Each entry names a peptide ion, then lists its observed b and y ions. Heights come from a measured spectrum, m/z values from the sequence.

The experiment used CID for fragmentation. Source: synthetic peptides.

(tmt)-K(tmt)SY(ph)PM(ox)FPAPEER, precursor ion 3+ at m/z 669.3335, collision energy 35
294.22	170	b1^2
301.15	10	y5^2
304.16	649	y2
337.73	120	b2^2
349.68	40	y6^2
423.21	20	y7^2
433.20	20	y3
459.25	340	b3^2
496.73	10	y8^2
507.77	60	b4^2
530.26	330	y4
545.26	130	y9^2
581.29	210	b5^2
587.43	90	b1
601.29	80	y5
654.83	480	b6^2
674.46	20	b2
698.35	919	y6
703.35	100	b7^2
710.29	10	y11^2
738.87	789	b8^2
787.40	20	b9^2
845.42	270	y7
851.92	999	b10^2
916.44	310	b11^2
917.49	220	b3
992.45	20	y8
1089.50	150	y9
1161.58	20	b5
1308.65	50	b6
1419.57	30	y11

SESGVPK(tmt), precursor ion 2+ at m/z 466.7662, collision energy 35
217.08	20	b2
304.11	20	b3
358.73	20	y5^2
361.14	10	b4
376.28	30	y1
460.20	220	b5
473.33	999	y2
629.42	10	y4
716.45	30	y5

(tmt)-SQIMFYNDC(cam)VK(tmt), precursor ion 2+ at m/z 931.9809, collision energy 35
317.20	90	b1
376.28	320	y1
445.26	350	b2
475.34	70	y2
558.34	410	b3
635.37	999	y3
689.39	539	b4
750.40	160	y4
773.88	10	y10^2
836.45	420	b5
864.44	340	y5
999.52	210	b6
1027.51	480	y6
1113.56	120	b7
1174.58	480	y7
1228.59	809	b8
1305.62	519	y8
1388.62	100	b9
1418.70	140	y9
1487.69	110	b10
1546.76	70	y10

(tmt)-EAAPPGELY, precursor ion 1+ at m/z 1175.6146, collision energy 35
359.21	40	b1
430.25	110	b2
501.29	330	b3
578.28	50	y5
598.34	60	b4
675.33	999	y6
746.37	50	y7
752.41	40	b6
881.46	310	b7
994.54	330	b8

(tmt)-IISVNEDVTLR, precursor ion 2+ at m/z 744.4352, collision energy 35
288.20	20	y2
343.25	370	b1
389.25	30	y3
456.34	280	b2
473.25	20	y8^2
488.32	979	y4
543.37	130	b3
573.31	20	y10^2
603.35	190	y5
642.44	110	b4
732.39	50	y6
756.48	60	b5
846.43	150	y7
885.52	170	b6
945.50	100	y8
1000.55	999	b7
1032.53	470	y9
1099.62	150	b8
1145.62	719	y10
1200.67	80	b9
1313.75	70	b10

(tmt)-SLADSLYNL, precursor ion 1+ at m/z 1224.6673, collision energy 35
430.29	90	b2
501.32	130	b3
616.35	999	b4
703.38	420	b5
816.47	699	b6
908.47	10	y8
979.53	819	b7
1093.57	669	b8

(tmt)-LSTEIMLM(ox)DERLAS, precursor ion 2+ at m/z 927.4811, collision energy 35
343.25	120	b1
430.29	70	b2
446.27	110	y4
475.73	10	y8^2
531.33	50	b3
541.25	10	y9^2
575.31	809	y5
660.38	270	b4
662.32	30	y11^2
690.34	100	y6
712.84	50	y12^2
756.36	30	y13^2
773.46	240	b5
782.90	350	b11^2
837.38	60	y7
839.44	380	b12^2
874.96	999	b13^2
904.50	250	b6
950.46	50	y8
1017.59	180	b7
1081.50	70	y9
1164.62	30	b8
1194.59	70	y10
1279.65	370	b9
1323.63	20	y11
1408.69	30	b10
1424.68	30	y12
1511.71	60	y13
1564.79	10	b11

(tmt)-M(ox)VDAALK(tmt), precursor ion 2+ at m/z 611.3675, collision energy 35
376.28	300	y1
377.21	160	b1
476.27	80	b2
489.36	160	y2
560.40	120	y3
591.30	559	b3
631.43	999	y4
662.34	50	b4
733.38	90	b5
746.46	250	y5
845.53	230	y6
846.46	210	b6

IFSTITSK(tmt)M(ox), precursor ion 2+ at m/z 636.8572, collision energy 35
261.16	60	b2
348.19	30	b3
356.20	20	y4^2
412.74	20	y5^2
449.24	50	b4
463.26	40	y6^2
506.78	160	y7^2
523.31	240	y2
554.33	330	b8^2
562.32	370	b5
580.32	100	y8^2
610.34	410	y3
663.37	60	b6
711.39	999	y4
750.40	30	b7
824.47	130	y5
925.52	80	y6
1012.55	150	y7
1107.66	110	b8